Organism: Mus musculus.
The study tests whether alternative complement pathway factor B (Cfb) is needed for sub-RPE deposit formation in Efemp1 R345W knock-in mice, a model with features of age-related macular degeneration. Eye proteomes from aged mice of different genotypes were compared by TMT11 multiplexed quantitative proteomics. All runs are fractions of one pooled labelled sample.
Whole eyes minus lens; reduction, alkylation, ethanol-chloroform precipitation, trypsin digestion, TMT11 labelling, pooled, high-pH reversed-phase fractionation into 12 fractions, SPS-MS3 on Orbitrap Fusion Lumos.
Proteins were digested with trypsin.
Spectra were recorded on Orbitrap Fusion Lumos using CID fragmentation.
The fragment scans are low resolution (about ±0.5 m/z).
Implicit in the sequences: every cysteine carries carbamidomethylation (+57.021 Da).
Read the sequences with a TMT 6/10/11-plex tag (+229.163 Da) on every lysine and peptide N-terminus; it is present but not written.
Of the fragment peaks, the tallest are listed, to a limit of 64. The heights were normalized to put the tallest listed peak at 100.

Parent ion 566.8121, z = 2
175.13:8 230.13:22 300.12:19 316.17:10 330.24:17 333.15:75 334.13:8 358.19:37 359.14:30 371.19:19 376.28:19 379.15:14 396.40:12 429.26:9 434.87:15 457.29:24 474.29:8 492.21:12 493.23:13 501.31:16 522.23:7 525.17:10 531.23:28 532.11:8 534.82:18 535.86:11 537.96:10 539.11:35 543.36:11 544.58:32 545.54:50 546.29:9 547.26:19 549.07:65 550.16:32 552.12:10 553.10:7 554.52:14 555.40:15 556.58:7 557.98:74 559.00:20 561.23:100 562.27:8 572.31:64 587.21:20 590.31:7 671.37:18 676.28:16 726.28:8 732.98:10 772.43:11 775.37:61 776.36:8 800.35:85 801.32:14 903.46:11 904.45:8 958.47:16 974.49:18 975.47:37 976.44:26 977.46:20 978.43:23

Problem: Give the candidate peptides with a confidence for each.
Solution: QVDVETGR
Estimated probability: 99%

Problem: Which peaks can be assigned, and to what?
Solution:
| m/z | ion |
|---|---|
| 175.13 | y1 |
| 333.15 | y3 |
| 561.23 | y5 |
| 676.28 | y6 |
| 775.37 | y7 |
| 358.19 | b1 |
| 457.29 | b2 |
| 572.31 | b3 |
| 671.37 | b4 |
| 800.35 | b5 |
| 958.47 | b7 |
| 316.17 | y3-17 |
| 330.24 | a1 |
| 429.26 | a2 |
| 772.43 | a5 |
| 557.98 | precursor-18^2+ |
| 562.27 | y5 iso1 |
| 776.36 | y7 iso1 |
| 801.32 | b5 iso1 |

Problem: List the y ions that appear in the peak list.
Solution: y1, y3, y5, y6 and y7.

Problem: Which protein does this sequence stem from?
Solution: MKIAA0187 protein (Bms1, Q6ZQH0), residues 424 to 431.